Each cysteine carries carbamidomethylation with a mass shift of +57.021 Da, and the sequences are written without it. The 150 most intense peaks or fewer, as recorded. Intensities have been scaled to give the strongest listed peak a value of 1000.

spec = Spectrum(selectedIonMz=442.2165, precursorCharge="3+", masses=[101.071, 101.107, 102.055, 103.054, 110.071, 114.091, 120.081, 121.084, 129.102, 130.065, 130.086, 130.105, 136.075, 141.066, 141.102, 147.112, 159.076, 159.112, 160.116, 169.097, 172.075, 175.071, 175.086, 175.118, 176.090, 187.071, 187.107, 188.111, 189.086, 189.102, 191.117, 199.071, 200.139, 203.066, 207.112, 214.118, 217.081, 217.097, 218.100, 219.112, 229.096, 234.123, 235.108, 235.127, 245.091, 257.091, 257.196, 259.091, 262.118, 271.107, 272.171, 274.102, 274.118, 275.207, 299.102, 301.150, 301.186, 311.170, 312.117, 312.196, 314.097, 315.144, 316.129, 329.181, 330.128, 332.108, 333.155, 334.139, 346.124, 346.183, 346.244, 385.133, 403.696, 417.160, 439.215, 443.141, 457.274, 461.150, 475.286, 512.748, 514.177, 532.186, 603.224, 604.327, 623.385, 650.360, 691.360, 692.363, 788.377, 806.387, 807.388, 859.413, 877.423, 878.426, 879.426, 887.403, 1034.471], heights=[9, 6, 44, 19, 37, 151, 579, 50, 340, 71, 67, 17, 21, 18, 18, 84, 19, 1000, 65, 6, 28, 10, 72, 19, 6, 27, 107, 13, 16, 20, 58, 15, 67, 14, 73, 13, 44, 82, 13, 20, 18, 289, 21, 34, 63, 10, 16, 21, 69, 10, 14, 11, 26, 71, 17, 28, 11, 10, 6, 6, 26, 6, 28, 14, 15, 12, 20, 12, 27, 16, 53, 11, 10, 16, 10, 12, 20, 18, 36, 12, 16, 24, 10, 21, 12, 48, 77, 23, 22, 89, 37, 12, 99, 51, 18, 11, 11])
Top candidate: SVNFADSEEAKK - very high, 99%
Mods: none; Molecular formula: C56H89N15O22; Theoretical neutral mass: 1323.6307 Da; Mass error: -2.3 ppm; Matched intensity: 79%; Bonds covered: 10 of 11; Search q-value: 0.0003; Observed mass: 1323.628 Da
What each peak is: [(101.107, "immonium K"), (102.055, "immonium E"), (120.081, "immonium F"), (121.084, "immonium F isotope"), (129.102, "y1-H2O"), (130.086, "y1-NH3"), (130.105, "y1-H2O isotope"), (147.112, "y1"), (159.076, "AD-CO internal"), (159.112, "a2"), (160.116, "a2 isotope"), (169.097, "b2-H2O"), (175.071, "DS-CO internal"), (187.071, "AD internal"), (187.107, "b2"), (188.111, "b2 isotope"), (189.086, "SE-CO internal"), (191.117, "FA-CO internal"), (199.071, "SE-H2O internal"), (200.139, "AK internal"), (203.066, "DS internal"), (214.118, "VN internal"), (217.081, "SE internal"), (219.112, "FA internal"), (234.123, "NF-CO internal"), (235.127, "NF-CO internal isotope"), (257.196, "y2-H2O"), (259.091, "EE internal"), (262.118, "NF internal"), (274.102, "ADS internal"), (275.207, "y2"), (301.150, "b3"), (311.170, "EAK-H2O internal"), (312.117, "EEA-H2O internal"), (314.097, "DSE-H2O internal"), (329.181, "EAK internal"), (330.128, "EEA internal"), (332.108, "DSE internal"), (333.155, "NFA internal"), (334.139, "FAD internal"), (346.124, "SEE internal"), (346.183, "y6 2+"), (346.244, "y3"), (403.696, "y7 2+"), (417.160, "SEEA internal"), (439.215, "y8 2+"), (457.274, "y4-H2O"), (461.150, "DSEE internal"), (475.286, "y4"), (512.748, "y9 2+"), (604.327, "y5"), (691.360, "y6"), (692.363, "y6 isotope"), (788.377, "y7-H2O"), (806.387, "y7"), (807.388, "y7 isotope"), (859.413, "y8-H2O"), (877.423, "y8"), (878.426, "y8 isotope"), (879.426, "y8 2nd isotope")]

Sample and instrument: Sampled organism(s): Rattus norvegicus. Conditions of this sample: method: nanoLC-MS/MS, data-dependent acquisition, label-free. Enzymatic digestion was performed using trypsin.